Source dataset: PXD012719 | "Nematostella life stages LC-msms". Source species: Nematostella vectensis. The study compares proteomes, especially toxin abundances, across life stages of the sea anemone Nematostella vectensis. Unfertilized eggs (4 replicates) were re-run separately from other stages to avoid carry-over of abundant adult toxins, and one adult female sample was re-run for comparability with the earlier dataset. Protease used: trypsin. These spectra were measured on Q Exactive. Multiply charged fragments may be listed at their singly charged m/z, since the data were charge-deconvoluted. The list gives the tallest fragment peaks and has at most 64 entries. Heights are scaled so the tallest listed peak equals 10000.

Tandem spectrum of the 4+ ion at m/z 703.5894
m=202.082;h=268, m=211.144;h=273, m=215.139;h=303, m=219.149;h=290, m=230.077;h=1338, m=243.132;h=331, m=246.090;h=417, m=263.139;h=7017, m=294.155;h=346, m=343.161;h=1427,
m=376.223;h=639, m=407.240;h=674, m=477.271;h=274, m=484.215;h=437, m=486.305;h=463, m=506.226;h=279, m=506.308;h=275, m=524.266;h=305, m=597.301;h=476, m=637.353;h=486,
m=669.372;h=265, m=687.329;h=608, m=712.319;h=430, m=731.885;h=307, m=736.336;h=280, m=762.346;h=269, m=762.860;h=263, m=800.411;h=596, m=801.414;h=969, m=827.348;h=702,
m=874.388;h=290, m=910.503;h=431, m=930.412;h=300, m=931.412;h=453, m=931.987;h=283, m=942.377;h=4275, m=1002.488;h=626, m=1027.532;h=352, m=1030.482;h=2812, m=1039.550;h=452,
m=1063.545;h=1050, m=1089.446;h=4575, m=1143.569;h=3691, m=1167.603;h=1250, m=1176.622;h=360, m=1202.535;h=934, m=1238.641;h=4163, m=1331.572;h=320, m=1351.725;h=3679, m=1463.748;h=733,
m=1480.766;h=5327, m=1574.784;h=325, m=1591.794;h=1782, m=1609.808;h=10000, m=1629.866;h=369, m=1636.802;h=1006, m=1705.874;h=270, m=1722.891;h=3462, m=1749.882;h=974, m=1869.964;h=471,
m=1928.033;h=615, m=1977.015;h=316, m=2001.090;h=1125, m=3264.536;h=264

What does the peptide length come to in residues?
Residues: 23.

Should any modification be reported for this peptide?
None.

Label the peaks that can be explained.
[(1609.808, "y13"), (1480.766, "y12"), (1089.446, "b9"), (942.377, "b8"), (1238.641, "y10"), (1351.725, "y11"), (1722.891, "y14"), (1591.794, "y13-18"), (1167.603, "y9"), (1202.535, "b10"), (1463.748, "y12-17"), (827.348, "b7"), (597.301, "b5"), (1869.964, "y15"), (486.305, "y4"), (1039.550, "y8"), (484.215, "b4"), (910.503, "y7"), (712.319, "b6"), (243.132, "int. LE"), (1331.572, "b11"), (731.885, "y12-18(2+)"), (215.139, "int. LT"), (211.144, "int. PL"), (1705.874, "y14-17")]

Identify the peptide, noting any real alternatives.
1) DRPDIDDDFLEELAQEMHRPLTR (prob. 98%)

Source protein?
E3 UFM1-protein ligase 1 homolog (v1g184952, A7S2N8), residues 490 to 512.

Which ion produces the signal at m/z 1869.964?
m/z 1869.964 is y15: the last 15 residues (FLEELAQEMHRPLTR), charge 1+.